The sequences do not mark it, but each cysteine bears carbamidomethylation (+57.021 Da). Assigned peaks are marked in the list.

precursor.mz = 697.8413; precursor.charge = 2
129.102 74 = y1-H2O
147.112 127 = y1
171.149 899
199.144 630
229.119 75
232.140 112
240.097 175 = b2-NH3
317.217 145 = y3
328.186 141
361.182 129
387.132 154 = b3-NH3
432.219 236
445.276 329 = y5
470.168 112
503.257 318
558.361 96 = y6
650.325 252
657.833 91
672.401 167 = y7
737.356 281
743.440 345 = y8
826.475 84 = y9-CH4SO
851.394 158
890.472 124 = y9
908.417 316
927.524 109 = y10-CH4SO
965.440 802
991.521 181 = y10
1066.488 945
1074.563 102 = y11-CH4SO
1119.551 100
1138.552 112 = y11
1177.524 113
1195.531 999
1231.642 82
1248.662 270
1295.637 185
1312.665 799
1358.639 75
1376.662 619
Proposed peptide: QQM[+15.9949]TM[+15.9949]ANIGAGLK [99%]
Molecular formula: C56H99N17O20S2
Monoisotopic mass: 1393.6694 Da
Precursor error: -0.9 ppm
Bonds covered: 9 of 12
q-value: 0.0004
Observed mass: 1393.668 Da
Order not shown by the fragments: G9-A10, G11-L12

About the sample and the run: Sample source (organism): Pseudomonas aeruginosa BWHPSA046. Sample conditions: strain: PAO1; material: total cell lysate; extract: streptavidin enrichment of desthiobiotin-clicked proteins. The proteins were cleaved with trypsin. Mass spectrometer: Q Exactive Plus. Charge deconvolution was applied to those fragments whose charge was readable.